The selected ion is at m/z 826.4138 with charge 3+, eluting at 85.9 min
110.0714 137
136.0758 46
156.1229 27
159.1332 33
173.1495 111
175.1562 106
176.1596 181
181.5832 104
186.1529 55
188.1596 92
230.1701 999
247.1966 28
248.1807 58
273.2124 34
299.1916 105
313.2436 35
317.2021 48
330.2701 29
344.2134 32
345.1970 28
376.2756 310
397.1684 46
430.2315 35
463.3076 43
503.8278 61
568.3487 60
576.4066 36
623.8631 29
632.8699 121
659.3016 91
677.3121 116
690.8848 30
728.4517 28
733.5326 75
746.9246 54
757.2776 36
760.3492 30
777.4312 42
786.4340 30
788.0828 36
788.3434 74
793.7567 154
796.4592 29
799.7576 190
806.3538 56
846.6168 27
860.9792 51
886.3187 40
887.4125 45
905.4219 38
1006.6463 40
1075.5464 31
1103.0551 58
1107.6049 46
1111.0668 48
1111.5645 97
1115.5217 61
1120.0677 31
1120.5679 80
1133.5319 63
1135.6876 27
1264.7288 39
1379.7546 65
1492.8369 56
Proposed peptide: (tmt)-S(ph)MNDEVLDEEC(cam)IK(tmt)K(tmt)
Estimated confidence: 99%
Calculated mass: 2476.2199 Da
Precursor error: -0.1 ppm
Cleavages seen: 11 of 13
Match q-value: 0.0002
Protein: Chorein N-terminal domain-containing protein (PF3D7_0522400, C0H4F8)
Neutral mass: 2476.220 Da
Labelled peaks: [(376.2756, "y1+"), (733.5326, "y2+"), (846.6168, "y3+"), (1006.6463, "y4+"), (503.8278, "y4++"), (1135.6876, "y5+"), (568.3487, "y5++"), (1264.7288, "y6+"), (632.8699, "y6++"), (1379.7546, "y7+"), (1492.8369, "y8+"), (746.9246, "y8++"), (796.4592, "y9++"), (860.9792, "y10++"), (397.1684, "b1+"), (757.2776, "b4+"), (886.3187, "b5+"), (623.8631, "y6-H2O++"), (430.2315, "b2-H3PO4+"), (659.3016, "b4-H3PO4+"), (788.3434, "b5-H3PO4+"), (887.4125, "b6-H3PO4+"), (1115.5217, "b8-H3PO4+"), (793.7567, "p-H3PO4+++"), (230.1701, "cleaved tag")]

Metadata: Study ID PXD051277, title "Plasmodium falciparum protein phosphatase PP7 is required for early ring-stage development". This one is from Plasmodium falciparum 3D7. Conditions of this sample: strain: 3D7 DiCre PP7-HA:loxP; material: schizonts (saponin-lysed parasite pellet); medium: RPMI 1640 with Albumax II in human erythrocytes; extract: SMOAC phosphopeptide enrichment, basic reversed-phase fractionation; tmt channels: vehicle (DMSO) vs rapamycin-induced PP7 disruption, 5 each; fraction: fraction 4. Proteins were proteolysed with trypsin. Measured on Orbitrap Eclipse (HCD).